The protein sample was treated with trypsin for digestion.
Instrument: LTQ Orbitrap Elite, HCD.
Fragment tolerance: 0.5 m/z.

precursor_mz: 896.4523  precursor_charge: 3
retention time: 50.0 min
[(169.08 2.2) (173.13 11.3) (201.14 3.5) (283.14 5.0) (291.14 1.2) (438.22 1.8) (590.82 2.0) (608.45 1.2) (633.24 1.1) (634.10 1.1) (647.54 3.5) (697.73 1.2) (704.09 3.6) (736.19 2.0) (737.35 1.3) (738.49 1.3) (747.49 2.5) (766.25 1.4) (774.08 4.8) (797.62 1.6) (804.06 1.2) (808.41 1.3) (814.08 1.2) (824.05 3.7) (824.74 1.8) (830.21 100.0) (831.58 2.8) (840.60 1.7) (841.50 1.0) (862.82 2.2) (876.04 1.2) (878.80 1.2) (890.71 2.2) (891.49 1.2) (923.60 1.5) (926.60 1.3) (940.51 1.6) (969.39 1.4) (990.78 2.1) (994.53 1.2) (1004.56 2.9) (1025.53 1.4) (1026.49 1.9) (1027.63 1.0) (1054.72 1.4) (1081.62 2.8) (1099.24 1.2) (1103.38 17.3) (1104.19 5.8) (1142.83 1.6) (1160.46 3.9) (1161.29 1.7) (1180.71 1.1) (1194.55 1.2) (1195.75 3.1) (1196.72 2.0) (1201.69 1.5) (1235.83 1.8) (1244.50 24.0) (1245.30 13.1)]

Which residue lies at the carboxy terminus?
Residue: lysine (K).

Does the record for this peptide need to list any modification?
No, none to report.

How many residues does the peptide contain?
The peptide has 25 residues.

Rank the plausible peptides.
1) TVPANPQTHDRYIISADAEGLFSGK (firm)

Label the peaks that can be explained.
173.13 is a2 | 201.14 is b2 | 747.49 is b13++ | 830.21 is y23+++ | 890.71 is p-H2O+++ | 990.78 is y18++ | 1081.62 is y11 | 1103.38 is y20++ | 1160.46 is y21++ | 1195.75 is y22++ | 1244.50 is y23++

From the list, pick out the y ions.
y11, y18, y20, y21, y22 and y23.